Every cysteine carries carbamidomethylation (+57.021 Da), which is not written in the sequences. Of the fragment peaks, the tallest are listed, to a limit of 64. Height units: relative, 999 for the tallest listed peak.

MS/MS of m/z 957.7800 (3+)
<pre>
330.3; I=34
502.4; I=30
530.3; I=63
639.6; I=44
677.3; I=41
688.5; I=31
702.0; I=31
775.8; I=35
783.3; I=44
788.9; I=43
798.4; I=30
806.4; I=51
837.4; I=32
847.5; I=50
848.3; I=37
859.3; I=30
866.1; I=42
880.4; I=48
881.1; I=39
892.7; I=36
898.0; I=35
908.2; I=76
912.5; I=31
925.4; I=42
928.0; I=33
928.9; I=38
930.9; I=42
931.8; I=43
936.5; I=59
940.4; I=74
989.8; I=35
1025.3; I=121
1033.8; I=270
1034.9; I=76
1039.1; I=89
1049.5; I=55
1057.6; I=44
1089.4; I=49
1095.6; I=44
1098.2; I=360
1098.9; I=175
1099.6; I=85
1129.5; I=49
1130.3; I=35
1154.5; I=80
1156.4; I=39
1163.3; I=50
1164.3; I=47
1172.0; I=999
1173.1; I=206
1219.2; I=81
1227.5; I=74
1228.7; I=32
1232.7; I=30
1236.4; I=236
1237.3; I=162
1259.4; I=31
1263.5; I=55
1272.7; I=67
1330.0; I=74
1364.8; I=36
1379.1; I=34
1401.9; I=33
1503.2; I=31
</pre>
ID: VDDAEFEENEVYAVDIVMSTGEGKPK
Certainty: 0.90
Chemical formula: C124H191N29O47S | Precursor error: +0.5 ppm | Bonds covered: 7 of 25 | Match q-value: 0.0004 | Residues whose order the peaks leave open: V1-D3, E8-N9, V11-K26
Annotated peaks:
330.3 b3+
530.3 b5+
677.3 b6+
806.4 b7+
847.5 y16++
1033.8 y19++ or y10+
1049.5 b9+
1098.2 y20++
1172.0 y21++
1236.4 y22++

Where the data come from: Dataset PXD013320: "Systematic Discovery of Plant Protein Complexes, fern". Sample species: Ceratopteris richardii. Recorded for this sample: run type: fraction series; material: frond extract; extract: native extract, size exclusion chromatography. The sample was digested using trypsin. The measurements were made on Orbitrap Fusion. Fragments were measured at unit resolution, so match them within 0.5 m/z.